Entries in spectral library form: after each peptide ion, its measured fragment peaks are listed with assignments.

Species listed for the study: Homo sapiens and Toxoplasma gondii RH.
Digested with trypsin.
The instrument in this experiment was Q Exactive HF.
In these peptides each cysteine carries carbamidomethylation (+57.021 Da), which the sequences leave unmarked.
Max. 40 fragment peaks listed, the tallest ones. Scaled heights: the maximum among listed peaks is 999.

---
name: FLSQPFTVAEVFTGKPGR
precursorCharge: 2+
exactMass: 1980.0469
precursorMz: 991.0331
peak_list:
  233.165: 26  # a2
  245.129: 13  # int. PF
  261.160: 25  # b2
  329.194: 30  # y3
  346.179: 13  # int. PFT
  479.225: 11
  496.252: 20
  514.315: 20  # y5
  615.359: 24  # y6
  627.305: 13
  630.352: 13
  646.350: 19
  731.336: 12
  740.367: 17
  744.394: 22
  753.411: 46  # y14(2+)
  762.429: 67  # y7
  808.429: 35  # y15-H2O(2+)
  841.402: 14
  845.444: 18
  851.896: 15
  861.498: 78  # y8
  868.451: 16
  912.516: 14
  940.471: 40
  973.498: 25
  982.499: 14
  995.547: 34
  1044.554: 31  # y10-NH3
  1061.574: 320  # y10
  1115.591: 28
  1124.634: 16
  1160.643: 172  # y11
  1244.629: 36
  1261.694: 190  # y12
  1357.714: 29
  1408.751: 129  # y13
  1488.769: 103
  1505.814: 999  # y14
  1720.899: 70  # y16
Assignment confidence: 0.99

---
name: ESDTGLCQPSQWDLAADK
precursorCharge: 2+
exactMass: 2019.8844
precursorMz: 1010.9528
peak_list:
  262.140: 17  # y2
  289.097: 19  # int. CQ
  333.178: 27  # y3
  397.136: 17
  404.216: 50  # y4
  415.147: 19  # b4-H2O
  454.158: 67
  472.167: 43  # b5-H2O
  490.180: 20  # b5
  517.300: 62  # y5
  538.243: 16
  557.259: 16
  568.256: 17
  575.272: 19  # a6
  585.246: 49
  603.264: 25  # b6
  614.255: 79  # int. PSQWD
  632.328: 92  # y6
  699.349: 16
  727.324: 23
  745.284: 26  # b7-H2O
  766.375: 17
  770.388: 23
  798.386: 36
  818.407: 120  # y7
  824.413: 16
  840.495: 48
  929.429: 23
  946.461: 90  # y8
  949.473: 44
  966.465: 23
  984.446: 86
  1001.471: 69
  1033.494: 84  # y9
  1112.535: 104  # y10-H2O
  1130.551: 999  # y10
  1219.588: 34
  1241.579: 277  # y11-NH3
  1258.609: 42  # y11
  1418.631: 204  # y12
Assignment confidence: 0.99

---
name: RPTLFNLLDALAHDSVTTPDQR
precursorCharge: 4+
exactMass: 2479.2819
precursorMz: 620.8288
peak_list:
  258.134: 36  # y4(2+)
  300.157: 26  # int. LDA
  303.178: 244  # y2
  418.204: 36  # y3
  421.747: 38  # b7(2+)
  468.294: 118  # b4
  498.231: 25  # y4-NH3
  515.259: 314  # y4
  571.831: 26
  578.273: 127  # y10(2+)
  587.365: 42  # a5
  615.363: 164  # b5
  623.278: 32
  681.322: 33
  692.297: 31
  701.409: 82  # a6
  705.848: 82  # y13(2+)
  710.308: 47
  712.386: 27  # b6-NH3
  717.354: 264  # y6
  729.404: 999  # b6
  732.897: 29
  747.461: 47
  763.367: 363  # y14(2+)
  789.424: 273  # b14(2+)
  814.494: 466  # a7
  819.909: 164  # y15(2+)
  823.936: 234  # b15-H2O(2+)
  825.458: 57  # b7-NH3
  832.944: 230  # b15(2+)
  842.490: 661  # b7
  858.506: 39
  882.467: 40  # b16(2+)
  903.455: 312  # y8
  923.995: 151  # b17-H2O(2+)
  1018.479: 440  # y9
  1070.601: 184  # b9
  1155.546: 312  # y10
  1226.588: 135  # y11
  1325.752: 231  # b12
Assignment confidence: 0.99